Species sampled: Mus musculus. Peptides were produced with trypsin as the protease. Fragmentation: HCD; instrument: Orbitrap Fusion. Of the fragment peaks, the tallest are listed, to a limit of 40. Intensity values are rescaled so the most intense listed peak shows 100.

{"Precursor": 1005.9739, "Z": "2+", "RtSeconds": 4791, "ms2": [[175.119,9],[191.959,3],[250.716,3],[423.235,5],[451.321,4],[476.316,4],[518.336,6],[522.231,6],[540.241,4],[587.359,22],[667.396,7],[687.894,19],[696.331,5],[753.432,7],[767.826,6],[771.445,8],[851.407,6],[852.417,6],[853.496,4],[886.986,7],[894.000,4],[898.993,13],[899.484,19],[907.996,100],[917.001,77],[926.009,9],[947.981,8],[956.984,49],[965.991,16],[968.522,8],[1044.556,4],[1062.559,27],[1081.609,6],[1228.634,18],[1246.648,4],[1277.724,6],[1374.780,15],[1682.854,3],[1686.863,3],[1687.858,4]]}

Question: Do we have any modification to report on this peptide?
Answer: Yes, the following: a TMTpro tag on the N-terminus, phosphorylation on S3 and phosphorylation on S5.

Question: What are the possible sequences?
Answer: [+304.2071]-GRS[+79.9663]PS[+79.9663]PLGVGSETFR, probability 99%

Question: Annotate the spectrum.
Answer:
- 175.119: y1
- 423.235: y3
- 696.331: y6
- 852.417: y8
- 1062.559: y10
- 518.336: b2
- 1044.556: y10-H2O
- 1228.634: y12-H3PO4
- 587.359: b3-H3PO4
- 851.407: b5-H3PO4
- 956.984: prec-H3PO4^2

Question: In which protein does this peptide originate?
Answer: Microtubule cross-linking factor 1 (Mtcl1, Q3UHU5), residues 1797 to 1811.

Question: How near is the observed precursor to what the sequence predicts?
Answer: m/z (calc) = 1005.9722; error = +1.7 ppm.